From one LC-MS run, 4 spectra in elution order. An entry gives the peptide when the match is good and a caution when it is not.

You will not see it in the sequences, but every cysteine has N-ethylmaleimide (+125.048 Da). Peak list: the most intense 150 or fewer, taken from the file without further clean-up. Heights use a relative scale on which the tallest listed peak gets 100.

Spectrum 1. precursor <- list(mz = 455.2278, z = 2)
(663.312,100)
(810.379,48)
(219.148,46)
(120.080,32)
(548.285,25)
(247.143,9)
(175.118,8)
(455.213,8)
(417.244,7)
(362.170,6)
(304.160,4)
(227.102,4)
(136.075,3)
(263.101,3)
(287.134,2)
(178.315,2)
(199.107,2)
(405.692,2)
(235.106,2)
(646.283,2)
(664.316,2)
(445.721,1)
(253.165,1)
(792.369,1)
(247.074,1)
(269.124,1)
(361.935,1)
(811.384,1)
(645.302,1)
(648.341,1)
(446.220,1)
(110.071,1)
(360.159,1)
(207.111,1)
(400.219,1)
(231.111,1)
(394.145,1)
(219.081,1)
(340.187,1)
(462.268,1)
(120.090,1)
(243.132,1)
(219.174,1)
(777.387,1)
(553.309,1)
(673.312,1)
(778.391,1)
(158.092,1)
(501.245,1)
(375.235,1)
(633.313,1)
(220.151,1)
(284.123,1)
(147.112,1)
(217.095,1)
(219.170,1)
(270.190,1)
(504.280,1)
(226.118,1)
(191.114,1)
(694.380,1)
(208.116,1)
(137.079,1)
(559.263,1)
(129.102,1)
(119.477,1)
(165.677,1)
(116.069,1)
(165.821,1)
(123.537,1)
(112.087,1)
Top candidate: VFDMIQ(deam)R (99%)
Assigned peaks: Imm-R-NH3 (112.087), Imm-F (120.080), y1-NH3 (158.092), y1 (175.118), DM-CO internal (219.081), a2 (219.148), a2 isotope (220.151), FD-CO internal (235.106), IQ(deam) internal (243.132), DM internal (247.074), b2 (247.143), FD internal (263.101), y2-NH3 (287.134), y2 (304.160), DMI internal (360.159), b3 (362.170), FDM internal (394.145), y3-NH3 (400.219), y6 2+ (405.692), y3 (417.244), y4 (548.285), y5-H2O (645.302), y5-NH3 (646.283), y5 (663.312), y5 isotope (664.316), y6-H2O (792.369), y6 (810.379), y6 isotope (811.384)

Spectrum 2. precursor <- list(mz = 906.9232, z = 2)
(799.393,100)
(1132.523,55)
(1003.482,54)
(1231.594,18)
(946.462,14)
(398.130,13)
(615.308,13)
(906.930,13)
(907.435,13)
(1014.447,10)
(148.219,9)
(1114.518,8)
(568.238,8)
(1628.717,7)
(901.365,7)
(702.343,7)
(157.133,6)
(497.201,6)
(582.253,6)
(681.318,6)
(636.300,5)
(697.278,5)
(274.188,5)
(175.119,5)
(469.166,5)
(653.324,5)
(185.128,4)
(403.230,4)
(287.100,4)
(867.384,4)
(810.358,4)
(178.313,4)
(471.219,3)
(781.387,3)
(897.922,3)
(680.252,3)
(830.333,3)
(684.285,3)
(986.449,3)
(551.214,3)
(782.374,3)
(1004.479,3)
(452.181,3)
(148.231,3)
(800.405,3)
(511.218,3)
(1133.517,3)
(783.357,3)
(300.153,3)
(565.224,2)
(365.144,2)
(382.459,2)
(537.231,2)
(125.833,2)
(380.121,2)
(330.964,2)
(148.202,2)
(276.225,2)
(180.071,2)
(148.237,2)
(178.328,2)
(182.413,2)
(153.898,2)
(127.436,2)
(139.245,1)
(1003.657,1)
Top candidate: AIDNGQ(-nh3)VEGFPSPDEVR (70%); alternatively another sequence or form (30%)
Assigned peaks: a2 (157.133), y1 (175.119), b2 (185.128), y2 (274.188), DNG internal (287.100), b3 (300.153), DNGQ(-nh3) internal (398.130), y3 (403.230), b5 (471.219), b6-NH3 (565.224), b6 (582.253), y5 (615.308), a7 (653.324), b7 (681.318), y6 (702.343), y7-H2O (781.387), y7-NH3 (782.374), y7 (799.393), b8 (810.358), b9 (867.384), prec-H2O 2+ (897.922), y8 (946.462), y9-NH3 (986.449), y9 (1003.482), y9 isotope (1004.479), b10 (1014.447), y10-H2O (1114.518), y10 (1132.523), y10 isotope (1133.517), y11 (1231.594), y15 (1628.717)

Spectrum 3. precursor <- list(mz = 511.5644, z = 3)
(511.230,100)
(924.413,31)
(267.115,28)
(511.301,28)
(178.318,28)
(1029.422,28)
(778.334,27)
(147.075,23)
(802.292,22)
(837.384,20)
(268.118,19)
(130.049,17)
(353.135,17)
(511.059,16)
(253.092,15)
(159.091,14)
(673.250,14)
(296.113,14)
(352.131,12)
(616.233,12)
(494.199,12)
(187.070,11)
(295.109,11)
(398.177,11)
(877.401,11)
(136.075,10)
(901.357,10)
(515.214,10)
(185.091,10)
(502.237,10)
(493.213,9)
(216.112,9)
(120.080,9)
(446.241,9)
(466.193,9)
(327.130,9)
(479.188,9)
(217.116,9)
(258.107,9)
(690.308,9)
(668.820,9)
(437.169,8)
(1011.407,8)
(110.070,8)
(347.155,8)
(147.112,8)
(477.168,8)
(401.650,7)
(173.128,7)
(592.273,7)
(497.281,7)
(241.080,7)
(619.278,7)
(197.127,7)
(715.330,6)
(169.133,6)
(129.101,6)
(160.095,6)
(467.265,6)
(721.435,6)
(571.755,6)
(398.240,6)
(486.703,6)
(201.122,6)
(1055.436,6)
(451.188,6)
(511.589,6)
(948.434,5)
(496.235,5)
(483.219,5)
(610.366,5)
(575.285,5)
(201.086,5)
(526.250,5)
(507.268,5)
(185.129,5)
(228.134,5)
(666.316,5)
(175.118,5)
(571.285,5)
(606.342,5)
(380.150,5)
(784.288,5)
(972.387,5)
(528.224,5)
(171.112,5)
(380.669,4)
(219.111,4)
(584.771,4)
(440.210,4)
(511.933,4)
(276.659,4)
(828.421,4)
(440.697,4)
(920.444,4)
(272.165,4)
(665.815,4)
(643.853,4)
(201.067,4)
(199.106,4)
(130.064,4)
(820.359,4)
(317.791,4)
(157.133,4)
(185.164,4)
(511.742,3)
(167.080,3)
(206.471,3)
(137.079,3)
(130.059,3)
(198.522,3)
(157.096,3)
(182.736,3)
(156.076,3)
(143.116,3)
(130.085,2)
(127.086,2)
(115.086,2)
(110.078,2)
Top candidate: DHPEIGEVATLAEQ with an aluminium ion in place of three protons (+23.958 Da); the site is not settled (90%)
Assigned peaks: Imm-H (110.070), y1-NH3 (130.049), y1 (147.075), b2 (253.092), y2-H2O (258.107), y3 (347.155), b7 2+ (401.650), b8 2+ (451.188), b9 2+ (486.703), b10-H2O 2+ (528.224), b11-H2O 2+ (584.771), b5 (616.233), b6 (673.250), b7-H2O (784.288), b7 (802.292), b8 (901.357), b9 (972.387), b10-H2O (1055.436)

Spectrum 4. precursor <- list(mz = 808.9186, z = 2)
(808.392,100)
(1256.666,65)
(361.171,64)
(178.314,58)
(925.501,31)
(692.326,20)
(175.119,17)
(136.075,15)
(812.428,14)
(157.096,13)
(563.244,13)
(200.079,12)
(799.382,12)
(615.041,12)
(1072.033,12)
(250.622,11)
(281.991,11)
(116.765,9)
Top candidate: LPYLSHTLPYAPSSA (60%); alternatively another sequence or form (40%)
Assigned peaks: Imm-Y (136.075), y4 (361.171), y7 (692.326), b7 (812.428), b11 (1256.666)

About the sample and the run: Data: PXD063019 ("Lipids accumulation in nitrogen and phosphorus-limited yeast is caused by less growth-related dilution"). The study covers Yarrowia lipolytica and Rhodotorula toruloides. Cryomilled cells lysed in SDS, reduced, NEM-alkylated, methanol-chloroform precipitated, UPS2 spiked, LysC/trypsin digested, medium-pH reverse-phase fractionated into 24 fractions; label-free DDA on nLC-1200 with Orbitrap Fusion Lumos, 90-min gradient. Sample details: strain: IFO0880; material: cells; method: label-free data-dependent acquisition, Orbitrap Fusion Lumos. For digestion, trypsin was used. Precursor fragmentation: HCD.